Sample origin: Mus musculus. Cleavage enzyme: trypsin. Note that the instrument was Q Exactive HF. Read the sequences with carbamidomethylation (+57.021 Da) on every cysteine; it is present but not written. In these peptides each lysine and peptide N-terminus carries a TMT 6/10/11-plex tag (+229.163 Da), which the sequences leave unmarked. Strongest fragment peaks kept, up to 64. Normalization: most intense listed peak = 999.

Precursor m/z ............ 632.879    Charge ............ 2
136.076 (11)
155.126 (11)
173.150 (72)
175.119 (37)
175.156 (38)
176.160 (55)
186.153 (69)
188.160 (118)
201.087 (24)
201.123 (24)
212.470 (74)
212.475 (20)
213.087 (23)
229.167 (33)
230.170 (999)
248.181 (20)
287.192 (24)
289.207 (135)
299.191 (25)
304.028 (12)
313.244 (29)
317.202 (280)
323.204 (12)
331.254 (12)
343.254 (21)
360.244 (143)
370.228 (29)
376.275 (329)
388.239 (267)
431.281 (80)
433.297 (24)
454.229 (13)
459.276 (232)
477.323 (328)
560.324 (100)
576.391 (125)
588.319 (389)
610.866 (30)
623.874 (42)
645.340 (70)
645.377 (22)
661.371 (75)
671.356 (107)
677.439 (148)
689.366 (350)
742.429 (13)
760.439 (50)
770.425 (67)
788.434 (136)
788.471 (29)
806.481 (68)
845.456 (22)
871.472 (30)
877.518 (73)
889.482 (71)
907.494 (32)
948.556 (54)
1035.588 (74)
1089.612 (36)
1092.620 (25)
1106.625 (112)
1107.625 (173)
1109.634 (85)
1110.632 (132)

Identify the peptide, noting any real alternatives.
SAAETVTK
Confidence: 0.99

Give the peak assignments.
201.087: internal AE, 201.123: internal TV, 230.170: tag ion, 289.207: a1, 317.202: b1, 360.244: a2, 370.228: b2-H2O, 376.275: y1, 388.239: b2, 431.281: a3, 459.276: b3, 477.323: y2, 560.324: a4, 576.391: y3, 588.319: b4, 623.874: precursor-H2O++, 661.371: a5, 671.356: b5-H2O, 677.439: y4, 689.366: b5, 760.439: a6, 770.425: b6-H2O, 788.434: b6, 788.471: y5-H2O, 806.481: y5, 871.472: b7-H2O, 877.518: y6, 889.482: b7, 948.556: y7

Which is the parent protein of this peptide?
10 kDa heat shock protein, mitochondrial (Hspe1, Q64433), residues 21 to 28; the same sequence is also encoded elsewhere (other genes: 1).

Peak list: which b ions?
b1, b2, b3, b4, b5, b6 and b7.

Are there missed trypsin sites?
None were missed.